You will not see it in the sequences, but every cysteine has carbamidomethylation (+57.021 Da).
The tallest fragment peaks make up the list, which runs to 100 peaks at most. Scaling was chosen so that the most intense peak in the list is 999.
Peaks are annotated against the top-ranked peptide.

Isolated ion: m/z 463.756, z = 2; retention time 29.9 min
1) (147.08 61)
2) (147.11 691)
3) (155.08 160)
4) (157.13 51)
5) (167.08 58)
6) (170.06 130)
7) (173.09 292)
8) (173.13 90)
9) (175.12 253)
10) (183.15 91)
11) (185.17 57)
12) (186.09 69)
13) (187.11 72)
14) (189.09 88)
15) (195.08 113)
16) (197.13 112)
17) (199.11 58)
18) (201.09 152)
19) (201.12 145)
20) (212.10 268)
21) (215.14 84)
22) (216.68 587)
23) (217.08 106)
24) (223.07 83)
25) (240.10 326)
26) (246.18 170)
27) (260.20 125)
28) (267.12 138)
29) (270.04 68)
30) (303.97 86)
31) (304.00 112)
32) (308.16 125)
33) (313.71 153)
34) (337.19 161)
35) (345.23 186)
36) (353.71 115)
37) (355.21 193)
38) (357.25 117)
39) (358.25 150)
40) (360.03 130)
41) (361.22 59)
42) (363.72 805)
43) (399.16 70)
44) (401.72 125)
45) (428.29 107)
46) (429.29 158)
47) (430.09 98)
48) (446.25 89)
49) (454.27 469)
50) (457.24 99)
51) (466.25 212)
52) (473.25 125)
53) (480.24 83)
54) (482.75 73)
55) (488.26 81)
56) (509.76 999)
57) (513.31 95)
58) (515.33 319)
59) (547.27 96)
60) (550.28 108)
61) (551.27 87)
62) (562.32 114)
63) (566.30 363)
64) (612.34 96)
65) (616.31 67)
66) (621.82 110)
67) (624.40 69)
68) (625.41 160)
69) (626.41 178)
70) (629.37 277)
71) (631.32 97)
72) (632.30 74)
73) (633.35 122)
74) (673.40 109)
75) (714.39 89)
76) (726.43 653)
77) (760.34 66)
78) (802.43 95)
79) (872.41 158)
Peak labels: 175.12 -> y1; 345.23 -> y3; 515.33 -> y5; 629.37 -> y6; 726.43 -> y7; 363.72 -> y7++; 201.09 -> b2; 612.34 -> y6-NH3; 355.21 -> y7-NH3++; 173.09 -> a2
Putative peptide: AEPNGLAVR (prob. 99%)
Molecular formula: C39H67N13O13; Calculated monoisotopic mass: 925.4981 Da; Explained intensity: 24%; Cleavages seen: 5 of 8; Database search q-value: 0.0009; Observed mass: 925.497 Da

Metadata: This one is from Bos taurus. Protein cleavage by trypsin. The peptide ions were fragmented by HCD; the mass spectrometer was Q Exactive.